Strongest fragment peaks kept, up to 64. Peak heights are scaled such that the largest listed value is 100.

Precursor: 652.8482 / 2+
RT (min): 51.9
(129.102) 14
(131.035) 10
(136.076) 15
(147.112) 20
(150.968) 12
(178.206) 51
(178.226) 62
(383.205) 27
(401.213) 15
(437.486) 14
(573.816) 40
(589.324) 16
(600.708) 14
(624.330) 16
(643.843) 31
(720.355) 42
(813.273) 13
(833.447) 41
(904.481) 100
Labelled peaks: 147.112 y1; 589.324 y5; 720.355 y6; 833.447 y7; 904.481 y8; 573.816 y9 2+; 624.330 y10 2+; 401.213 b3; 129.102 y1-H2O; 383.205 b3-H2O; 643.843 precursor-H2O 2+
Ranked matches:
- GTK(+114.04)ALMDEVVK - 99%
Calculated mass: 1303.6806 Da
Explained intensity: 66%
Bond coverage: 7 of 10
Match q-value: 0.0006
Order not shown by the fragments: D7-V10

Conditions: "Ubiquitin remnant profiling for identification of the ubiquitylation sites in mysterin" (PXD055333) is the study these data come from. Taxon: Homo sapiens. Conditions of this sample: strain: HEK293T; material: cells; genotype: mysterin RING finger mutant (H4014N) overexpression; extract: K-ε-GG ubiquitin remnant peptide enrichment. Protease used: trypsin. Fragment spectra were generated by HCD and measured on Orbitrap Fusion Lumos.